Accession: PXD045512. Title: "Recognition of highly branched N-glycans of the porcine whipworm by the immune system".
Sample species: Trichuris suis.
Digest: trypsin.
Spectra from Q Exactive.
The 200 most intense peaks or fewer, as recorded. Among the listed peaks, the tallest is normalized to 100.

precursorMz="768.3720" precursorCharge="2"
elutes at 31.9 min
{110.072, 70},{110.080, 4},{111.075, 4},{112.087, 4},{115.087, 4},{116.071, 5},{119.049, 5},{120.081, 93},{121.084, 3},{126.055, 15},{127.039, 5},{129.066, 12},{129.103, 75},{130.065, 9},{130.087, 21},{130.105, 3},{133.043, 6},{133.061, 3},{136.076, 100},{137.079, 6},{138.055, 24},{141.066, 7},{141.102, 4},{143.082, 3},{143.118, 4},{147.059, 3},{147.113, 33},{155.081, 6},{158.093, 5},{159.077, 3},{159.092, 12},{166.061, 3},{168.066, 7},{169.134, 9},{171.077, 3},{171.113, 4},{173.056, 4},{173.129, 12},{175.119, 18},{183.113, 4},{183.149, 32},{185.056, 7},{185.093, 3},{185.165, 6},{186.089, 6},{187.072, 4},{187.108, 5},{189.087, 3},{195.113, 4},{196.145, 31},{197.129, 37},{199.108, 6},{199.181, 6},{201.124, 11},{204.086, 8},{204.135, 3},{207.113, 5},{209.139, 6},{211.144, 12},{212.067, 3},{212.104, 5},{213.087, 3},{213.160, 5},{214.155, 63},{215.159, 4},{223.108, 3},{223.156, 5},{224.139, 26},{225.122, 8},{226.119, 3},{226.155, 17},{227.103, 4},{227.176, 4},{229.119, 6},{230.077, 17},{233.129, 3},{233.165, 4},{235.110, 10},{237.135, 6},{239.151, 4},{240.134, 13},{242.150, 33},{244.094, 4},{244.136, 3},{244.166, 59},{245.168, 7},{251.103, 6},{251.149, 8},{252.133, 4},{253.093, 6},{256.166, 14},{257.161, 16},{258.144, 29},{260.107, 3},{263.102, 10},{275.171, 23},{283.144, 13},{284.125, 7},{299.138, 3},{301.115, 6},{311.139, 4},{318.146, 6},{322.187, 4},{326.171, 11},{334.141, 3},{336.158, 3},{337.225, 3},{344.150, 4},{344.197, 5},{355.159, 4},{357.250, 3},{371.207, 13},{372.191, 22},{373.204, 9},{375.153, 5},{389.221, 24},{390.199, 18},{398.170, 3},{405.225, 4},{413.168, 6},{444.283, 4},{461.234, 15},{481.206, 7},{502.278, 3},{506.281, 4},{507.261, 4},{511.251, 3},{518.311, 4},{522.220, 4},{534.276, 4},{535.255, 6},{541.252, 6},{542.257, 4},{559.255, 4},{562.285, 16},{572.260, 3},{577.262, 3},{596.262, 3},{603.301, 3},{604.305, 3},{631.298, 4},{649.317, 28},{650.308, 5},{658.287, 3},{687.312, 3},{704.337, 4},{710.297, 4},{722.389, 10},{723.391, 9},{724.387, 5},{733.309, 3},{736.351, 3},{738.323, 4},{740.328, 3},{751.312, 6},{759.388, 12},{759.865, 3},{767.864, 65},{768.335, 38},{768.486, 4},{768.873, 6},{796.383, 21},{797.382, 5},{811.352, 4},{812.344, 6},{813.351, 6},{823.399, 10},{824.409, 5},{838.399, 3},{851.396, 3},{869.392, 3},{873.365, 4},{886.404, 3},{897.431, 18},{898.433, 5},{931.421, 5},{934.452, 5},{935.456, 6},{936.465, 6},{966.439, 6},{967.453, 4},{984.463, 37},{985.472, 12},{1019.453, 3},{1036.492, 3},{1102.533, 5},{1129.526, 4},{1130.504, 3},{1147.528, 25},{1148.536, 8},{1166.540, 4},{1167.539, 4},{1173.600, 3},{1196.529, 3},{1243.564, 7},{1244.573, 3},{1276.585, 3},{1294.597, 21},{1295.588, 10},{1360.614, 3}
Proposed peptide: QLFYSTFSTADQK
Confidence: 0.99
Competing matches: n/a
Modifications: none
Calculated mass: 1534.7304 Da
Precursor mass error: -0.6 ppm
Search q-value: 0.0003
Order not shown by the fragments: none
Fragment assignments: 136.076 (immonium Y); 120.081 (immonium F); 129.103 (y1-H2O); 214.155 (a2); 984.463 (y9); 147.113 (y1); 242.150 (b2); 258.144 (y2-NH3); 649.317 (y6); 224.139 (b2-H2O); 1147.528 (y10); 389.221 (b3); 275.171 (y2); 372.191 (b3-NH3); 796.383 (y7); 1294.597 (y11); 130.087 (y1-NH3); 897.431 (y8); 390.199 (y3); 257.161 (y2-H2O); 562.285 (y5); 461.234 (y4); 283.144 (internal FY-CO); 371.207 (b3-H2O); 985.472 (y9 13C); 235.110 (internal FS); 225.122 (b2-NH3); 1148.536 (y10 13C); 1243.564 (b11-H2O); 318.146 (internal STF-H2O); 137.079 (immonium Y 13C); 251.103 (internal YS); 535.255 (b4-NH3); 898.433 (y8 13C); 375.153 (internal STAD); 207.113 (internal FS-CO); 797.382 (y7 13C); 311.139 (internal FY); 534.276 (b4-H2O); 215.159 (a2 13C); 1129.526 (b10-NH3); 187.072 (internal AD); 704.337 (y12 2+); 244.094 (internal DQ); 631.298 (y6-H2O); 1276.585 (y11-H2O); 398.170 (internal FYS); 1244.573 (b11-H2O 13C); 121.084 (immonium F 13C); 159.077 (internal AD-CO); 336.158 (internal STF); 171.077 (internal ST-H2O); 223.108 (internal YS-CO); 1130.504 (y10-NH3); 130.105 (y1-H2O 13C); 759.865 (p-NH3 2+); 189.087 (internal ST)